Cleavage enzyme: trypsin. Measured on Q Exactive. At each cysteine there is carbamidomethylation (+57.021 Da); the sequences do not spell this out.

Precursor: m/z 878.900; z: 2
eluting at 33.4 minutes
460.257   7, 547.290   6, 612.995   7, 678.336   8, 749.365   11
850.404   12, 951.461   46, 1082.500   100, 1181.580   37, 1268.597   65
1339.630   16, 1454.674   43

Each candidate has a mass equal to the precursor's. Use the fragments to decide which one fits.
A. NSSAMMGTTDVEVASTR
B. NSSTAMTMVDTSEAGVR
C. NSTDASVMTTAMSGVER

Answer: C
The b and y ions that match come to 0 for A, 0 for B and 11 for C.

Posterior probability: 99%
Fragment matches:
460.257 → y4
547.290 → y5
678.336 → y6
749.365 → y7
850.404 → y8
951.461 → y9
1082.500 → y10
1181.580 → y11
1268.597 → y12
1339.630 → y13
1454.674 → y14